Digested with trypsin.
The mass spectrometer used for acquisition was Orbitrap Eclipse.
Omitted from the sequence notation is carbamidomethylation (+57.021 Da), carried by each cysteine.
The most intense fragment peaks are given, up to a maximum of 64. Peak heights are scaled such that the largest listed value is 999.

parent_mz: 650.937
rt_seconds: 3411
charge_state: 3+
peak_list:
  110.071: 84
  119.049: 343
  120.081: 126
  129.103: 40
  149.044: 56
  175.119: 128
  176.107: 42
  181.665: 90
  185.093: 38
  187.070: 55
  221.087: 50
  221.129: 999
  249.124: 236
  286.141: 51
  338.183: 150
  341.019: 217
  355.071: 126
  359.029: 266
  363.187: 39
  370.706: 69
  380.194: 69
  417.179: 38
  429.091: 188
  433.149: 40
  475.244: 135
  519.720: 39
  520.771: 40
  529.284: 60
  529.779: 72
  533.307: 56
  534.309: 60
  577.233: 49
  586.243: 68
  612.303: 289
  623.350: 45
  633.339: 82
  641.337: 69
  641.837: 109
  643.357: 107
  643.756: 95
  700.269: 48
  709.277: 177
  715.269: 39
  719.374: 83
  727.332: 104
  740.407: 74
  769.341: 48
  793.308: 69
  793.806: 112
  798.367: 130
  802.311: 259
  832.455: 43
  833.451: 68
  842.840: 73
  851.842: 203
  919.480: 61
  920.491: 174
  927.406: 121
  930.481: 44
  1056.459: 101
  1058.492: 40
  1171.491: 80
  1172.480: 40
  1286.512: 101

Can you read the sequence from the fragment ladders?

Precursor (3+) at m/z 650.937: neutral mass 1949.789 Da.

Start at 19.018 (water plus a proton) and follow the y series from the C-terminus:
y1 175.119: +156.101 = R
y2 338.183: +163.064 = Y
y3 475.244: +137.061 = H
y4 612.303: +137.059 = H
y5 727.332: +115.029 = D
y6 798.367: +71.035 = A
y7 927.406: +129.039 = E
y8 1056.459: +129.053 = E
y9 1171.491: +115.032 = D
y10 1286.512: +115.021 = D
Difference between MH+ and the last y ion: 664.28 = an unresolved gap

Reading, N- to C-terminus: [664.28 Da]DDEEADHHYR (unresolved stretches are given as masses).

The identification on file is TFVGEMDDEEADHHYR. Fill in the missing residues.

664.28: TFVGEM, 664.289 by calculation
The whole peptide comes to 1949.785 Da, against 1949.789 measured.

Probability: 0.99
Fragment matches:
175.119 → y1 +R
338.183 → y2 +Y
475.244 → y3 +H
612.303 → y4 +H
727.332 → y5 +D
798.367 → y6 +A
927.406 → y7 +E
1056.459 → y8 +E
1171.491 → y9 +D
586.243 → y9(2+)
1286.512 → y10 +D
643.756 → y10(2+)
709.277 → y11(2+) +M
802.311 → y13(2+) +GE
851.842 → y14(2+) +V
249.124 → b2 +TF
519.720 → y8-H2O(2+)
577.233 → y9-H2O(2+)
700.269 → y11-H2O(2+)
793.308 → y13-H2O(2+)
793.806 → y13-NH3(2+)
842.840 → y14-H2O(2+)
221.129 → a2
187.070 → internal GE
286.141 → internal VGE
417.179 → internal VGEM
110.071 → imm(H)
120.081 → imm(F)
Another precursor seems to contribute: ELHSIADGLSTR [z=2] - b3 380.194, y5 533.307, y7 719.374, y8 832.455